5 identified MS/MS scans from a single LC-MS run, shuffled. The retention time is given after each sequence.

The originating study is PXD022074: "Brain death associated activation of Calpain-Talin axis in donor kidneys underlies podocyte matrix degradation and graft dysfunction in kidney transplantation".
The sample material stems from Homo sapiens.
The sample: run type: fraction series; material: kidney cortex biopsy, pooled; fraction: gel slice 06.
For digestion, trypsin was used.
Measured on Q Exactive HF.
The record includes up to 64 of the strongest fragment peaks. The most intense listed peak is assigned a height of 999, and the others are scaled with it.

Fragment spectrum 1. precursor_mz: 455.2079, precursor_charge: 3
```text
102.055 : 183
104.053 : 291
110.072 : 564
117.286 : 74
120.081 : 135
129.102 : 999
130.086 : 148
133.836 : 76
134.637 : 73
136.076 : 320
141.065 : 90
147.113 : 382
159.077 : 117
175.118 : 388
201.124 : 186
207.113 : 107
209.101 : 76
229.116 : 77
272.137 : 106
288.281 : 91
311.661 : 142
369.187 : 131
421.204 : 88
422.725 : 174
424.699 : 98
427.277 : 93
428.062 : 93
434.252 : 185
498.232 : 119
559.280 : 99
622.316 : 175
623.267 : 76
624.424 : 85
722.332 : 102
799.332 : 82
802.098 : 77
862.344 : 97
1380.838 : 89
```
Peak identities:
mz,ion
175.118,y1
434.252,y3
622.316,y5
311.661,y5++
272.137,b2
369.187,b3
498.232,b4
102.055,immonium E
104.053,immonium M
Interpretation: RDPEEDGMMKR
Probability correct: 99%
Competing matches: none
RT: 22.9 min

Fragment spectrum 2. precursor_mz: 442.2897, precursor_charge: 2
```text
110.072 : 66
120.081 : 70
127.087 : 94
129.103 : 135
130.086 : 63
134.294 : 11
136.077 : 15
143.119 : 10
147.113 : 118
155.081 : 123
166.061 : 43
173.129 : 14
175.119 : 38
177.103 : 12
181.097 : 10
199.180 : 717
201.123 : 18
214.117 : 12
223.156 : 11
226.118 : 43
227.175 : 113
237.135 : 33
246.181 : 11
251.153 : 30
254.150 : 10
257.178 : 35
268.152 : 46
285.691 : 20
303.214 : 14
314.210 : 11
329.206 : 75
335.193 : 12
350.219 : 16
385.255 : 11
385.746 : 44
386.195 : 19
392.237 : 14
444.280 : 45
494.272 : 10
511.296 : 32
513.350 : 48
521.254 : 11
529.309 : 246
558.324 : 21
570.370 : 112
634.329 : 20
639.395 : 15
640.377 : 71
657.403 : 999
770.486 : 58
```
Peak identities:
mz,ion
147.113,y1
303.214,y2
513.350,y4
257.178,y4++
570.370,y5
285.691,y5++
657.403,y6
329.206,y6++
770.486,y7
385.746,y7++
227.175,b2
314.210,b3
129.103,y1-H2O
130.086,y1-NH3
639.395,y6-H2O
640.377,y6-NH3
199.180,a2
127.087,GP-CO internal
155.081,GP internal
173.129,IS-CO internal
201.123,IS internal
Interpretation: LISGPIRK
Probability correct: 99%
Competing matches: none
RT: 25.9 min

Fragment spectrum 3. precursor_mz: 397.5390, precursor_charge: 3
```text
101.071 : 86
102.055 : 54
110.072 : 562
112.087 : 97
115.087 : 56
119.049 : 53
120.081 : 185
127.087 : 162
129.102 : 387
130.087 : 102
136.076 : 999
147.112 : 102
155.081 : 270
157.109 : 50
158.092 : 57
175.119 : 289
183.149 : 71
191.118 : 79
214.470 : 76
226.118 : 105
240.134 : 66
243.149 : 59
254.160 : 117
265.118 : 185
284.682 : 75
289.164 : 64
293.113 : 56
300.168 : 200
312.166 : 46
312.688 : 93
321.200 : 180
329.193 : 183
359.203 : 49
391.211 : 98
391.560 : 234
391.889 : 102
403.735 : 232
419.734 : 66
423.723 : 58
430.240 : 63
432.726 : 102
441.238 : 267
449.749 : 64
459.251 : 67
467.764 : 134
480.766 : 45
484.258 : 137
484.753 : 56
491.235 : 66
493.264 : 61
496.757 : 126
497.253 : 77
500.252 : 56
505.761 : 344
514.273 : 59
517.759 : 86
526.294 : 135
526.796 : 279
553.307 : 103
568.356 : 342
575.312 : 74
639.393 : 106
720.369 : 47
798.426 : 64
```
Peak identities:
mz,ion
175.119,y1
329.193,y3
243.149,y4++
321.200,y5++
449.749,y7++
300.168,y7+++
514.273,y8++
293.113,b2
157.109,y1-H2O
158.092,y1-NH3
312.166,y3-NH3
312.688,y5-NH3++
441.238,y7-NH3++
505.761,y8-NH3++
265.118,a2
101.071,immonium Q
102.055,immonium E
112.087,immonium R-NH3
136.076,immonium Y
Interpretation: YEQERRPGR
Probability correct: 99%
Competing matches: none
RT: 19.0 min

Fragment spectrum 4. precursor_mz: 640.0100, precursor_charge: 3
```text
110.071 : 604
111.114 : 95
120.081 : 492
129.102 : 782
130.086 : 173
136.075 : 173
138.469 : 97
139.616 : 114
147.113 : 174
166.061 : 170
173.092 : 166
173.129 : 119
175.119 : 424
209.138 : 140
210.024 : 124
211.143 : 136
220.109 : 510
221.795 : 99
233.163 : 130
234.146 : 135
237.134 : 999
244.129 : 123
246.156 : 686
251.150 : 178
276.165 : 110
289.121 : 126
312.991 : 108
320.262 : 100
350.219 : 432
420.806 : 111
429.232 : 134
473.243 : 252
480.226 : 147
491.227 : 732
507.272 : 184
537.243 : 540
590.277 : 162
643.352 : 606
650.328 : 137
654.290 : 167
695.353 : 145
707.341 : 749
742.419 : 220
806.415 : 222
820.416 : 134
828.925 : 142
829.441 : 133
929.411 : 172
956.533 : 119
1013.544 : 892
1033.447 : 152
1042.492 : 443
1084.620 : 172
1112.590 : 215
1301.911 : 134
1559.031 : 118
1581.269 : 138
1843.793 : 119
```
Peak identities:
mz,ion
175.119,y1
480.226,y4
537.243,y5
650.328,y6
707.341,y7
806.415,y8
173.092,b2
429.232,b9++
956.533,b10
1013.544,b11
507.272,b11++
1112.590,b12
643.352,y7-CH4SO
742.419,y8-CH4SO
473.243,y10-NH3++
244.129,SVG internal
Interpretation: TASARPVSSVGVVGLGTM[Oxidation]GR
Probability correct: 99%
Competing matches: none
RT: 38.7 min

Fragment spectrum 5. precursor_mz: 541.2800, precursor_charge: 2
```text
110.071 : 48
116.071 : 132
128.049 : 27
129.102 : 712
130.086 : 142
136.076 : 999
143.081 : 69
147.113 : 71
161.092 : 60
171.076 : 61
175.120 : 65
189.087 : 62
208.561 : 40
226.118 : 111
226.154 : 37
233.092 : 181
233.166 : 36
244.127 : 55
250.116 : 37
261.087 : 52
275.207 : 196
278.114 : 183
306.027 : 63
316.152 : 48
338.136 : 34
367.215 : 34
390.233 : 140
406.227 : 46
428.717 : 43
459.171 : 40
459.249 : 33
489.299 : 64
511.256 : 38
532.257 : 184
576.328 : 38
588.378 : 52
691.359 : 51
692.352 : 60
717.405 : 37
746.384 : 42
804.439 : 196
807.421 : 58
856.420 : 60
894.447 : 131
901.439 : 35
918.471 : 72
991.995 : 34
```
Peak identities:
mz,ion
147.113,y1
275.207,y2
390.233,y3
489.299,y4
588.378,y5
717.405,y6
804.439,y7
918.471,y8
278.114,b2
129.102,y1-H2O
130.086,y1-NH3
261.087,b2-NH3
250.116,a2
244.127,DK internal
136.076,immonium Y
Interpretation: YNSEVVDKK
Probability correct: 99%
Competing matches: none
RT: 21.9 min